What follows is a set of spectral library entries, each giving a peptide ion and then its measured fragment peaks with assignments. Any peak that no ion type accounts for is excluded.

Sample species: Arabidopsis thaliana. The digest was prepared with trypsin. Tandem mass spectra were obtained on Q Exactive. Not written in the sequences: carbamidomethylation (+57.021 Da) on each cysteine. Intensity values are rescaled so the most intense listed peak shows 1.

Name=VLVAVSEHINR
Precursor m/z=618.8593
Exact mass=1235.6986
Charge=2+
peak|Mass|RA|ion
1|143.12|0.18|VA-CO internal
2|171.11|0.26|VA internal
3|175.12|0.19|y1
4|185.17|0.85|a2
5|213.16|0.93|b2
6|270.18|0.06|VAV internal
7|284.20|0.09|LVA internal
8|289.16|0.06|y2
9|312.23|0.28|b3
10|383.27|0.10|b4
11|402.25|0.06|y3
12|427.73|0.06|y7++
13|463.25|0.22|y8++
14|512.78|0.27|y9++
15|539.30|0.27|y4
16|668.35|0.08|y5
17|755.38|0.90|y6
18|854.46|0.57|y7
19|925.49|1.00|y8
20|1024.56|0.79|y9
END
Certainty: 99%

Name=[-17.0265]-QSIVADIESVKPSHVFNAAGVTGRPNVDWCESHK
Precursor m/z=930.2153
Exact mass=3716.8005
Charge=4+
peak|Mass|RA|ion
1|120.08|0.10|imm(F)
2|129.10|0.44|y1-H2O
3|147.11|0.09|y1
4|159.09|0.11|imm(W)
5|284.17|0.09|y2
6|286.14|0.30|VAD internal
7|294.15|0.15|b3-H2O
8|312.16|0.34|b3
9|371.20|0.11|y3
10|383.23|0.47|a4
11|411.23|1.00|b4
12|482.26|0.38|b5
13|597.29|0.38|b6
14|710.37|0.16|b7
15|793.37|0.13|y13++
16|846.36|0.40|y6
17|855.74|0.14|y23+++
18|871.41|0.16|y15++
19|898.43|0.40|y24+++
20|906.93|0.30|y16++
21|942.45|0.26|y17++
22|960.47|0.14|y26+++
23|960.81|0.42|y26+++ M+1
24|999.48|0.29|y18++
25|999.97|0.40|y18++ M+1
26|1003.49|0.15|y27+++
27|1007.50|0.11|b10-H2O
28|1073.51|0.77|b30+++
29|1079.52|0.32|y29+++
30|1122.55|0.14|y20++
31|1283.12|0.70|y23++
32|1347.15|0.12|y24++
END
Certainty: 99%

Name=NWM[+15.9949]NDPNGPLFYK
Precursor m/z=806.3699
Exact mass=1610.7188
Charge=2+
peak|Mass|RA|ion
1|120.08|0.40|imm(F)
2|129.10|0.27|y1-H2O
3|130.09|0.16|y1-NH3
4|136.08|0.27|imm(Y)
5|147.11|0.21|y1
6|159.09|0.25|imm(W)
7|211.15|0.07|PL internal
8|262.09|0.09|M[+15.9949]N internal
9|273.14|0.42|a2
10|284.10|0.03|b2-NH3
11|301.13|0.26|b2
12|310.18|0.30|y2
13|377.12|0.08|M[+15.9949]ND internal
14|384.17|0.09|b3-CH4SO
15|448.17|0.12|b3
16|457.25|0.19|y3
17|479.27|0.04|PNGPL internal
18|626.34|0.07|PNGPLF internal
19|667.39|0.13|y5
20|724.41|0.17|y6
21|838.45|0.07|y7
22|918.47|0.11|y8-NH3
23|935.50|1.00|y8
24|1050.53|0.11|y9
25|1164.57|0.20|y10
26|1247.62|0.17|y11-CH4SO
27|1311.61|0.13|y11
END
Certainty: 99%

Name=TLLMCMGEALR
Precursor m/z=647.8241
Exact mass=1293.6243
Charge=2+
peak|Mass|RA|ion
1|175.12|0.43|y1
2|187.15|1.00|a2
3|197.13|0.13|b2-H2O
4|215.14|0.75|b2
5|288.21|0.11|y2
6|328.23|0.17|b3
7|545.30|0.27|y5
8|676.34|0.26|y6
9|836.38|0.83|y7
10|967.42|0.66|y8
11|1080.51|0.50|y9
END
Certainty: 99%

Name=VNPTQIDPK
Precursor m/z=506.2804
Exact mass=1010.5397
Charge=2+
peak|Mass|RA|ion
1|129.10|0.59|y1-H2O
2|130.09|0.19|y1-NH3
3|147.11|0.38|y1
4|186.12|0.07|a2
5|197.09|0.12|b2-NH3
6|214.12|0.13|b2
7|226.16|0.15|y2-H2O
8|244.17|1.00|y2
9|309.16|0.12|PTQ-H2O internal
10|327.17|0.12|PTQ internal
11|357.18|0.06|QID internal
12|440.25|0.05|PTQI internal
13|458.23|0.05|TQID internal
14|555.28|0.40|PTQID internal
15|600.34|0.04|y5
16|701.39|0.06|y6
17|798.44|0.27|y7
END
Certainty: 99%